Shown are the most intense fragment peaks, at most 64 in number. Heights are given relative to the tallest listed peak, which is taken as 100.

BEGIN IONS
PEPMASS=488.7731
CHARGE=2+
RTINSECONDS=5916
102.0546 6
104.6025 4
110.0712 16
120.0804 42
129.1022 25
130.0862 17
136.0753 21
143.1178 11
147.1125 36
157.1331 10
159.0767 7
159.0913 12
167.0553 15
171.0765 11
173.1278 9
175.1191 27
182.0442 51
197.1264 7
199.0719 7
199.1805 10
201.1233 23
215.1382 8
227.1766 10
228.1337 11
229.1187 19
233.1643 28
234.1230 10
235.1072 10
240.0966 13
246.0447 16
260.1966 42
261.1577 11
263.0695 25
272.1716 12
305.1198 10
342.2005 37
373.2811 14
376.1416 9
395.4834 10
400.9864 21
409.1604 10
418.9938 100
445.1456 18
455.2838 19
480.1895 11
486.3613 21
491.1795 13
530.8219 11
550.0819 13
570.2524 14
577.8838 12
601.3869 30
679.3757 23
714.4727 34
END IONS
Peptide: DM(ox)IDIILK (prob. 99%)
PTMs: oxidation on M2; Elemental formula: C43H77N9O14S; Monoisotopic mass: 975.5311 Da; Share of listed intensity explained: 32%; Protein match: EF-hand domain-containing protein (g.13585, A0A1B6F2P2); Neutral mass: 975.532 Da; Order not fixed by the main ion series: D1-M2
Assignments: {"147.1125": "y1", "260.1966": "y2", "373.2811": "y3", "486.3613": "y4", "601.3869": "y5", "714.4727": "y6", "263.0695": "b2", "491.1795": "b4", "129.1022": "y1-H2O", "130.0862": "y1-NH3", "199.0719": "b2-CH4SO", "342.2005": "internal IDI", "455.2838": "internal IDII"}

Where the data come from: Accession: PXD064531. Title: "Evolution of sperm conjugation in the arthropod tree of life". The study traces how sperm conjugation evolved across arthropods and uses comparative proteomics of spermatostyles (sperm conjugate structures) from true bugs to test for molecular convergence with beetles. Spermatostyles pooled from several males were prepared in two replicate samples per species, each split into four gel slices. Protease: trypsin. Data acquired on Orbitrap Fusion Lumos.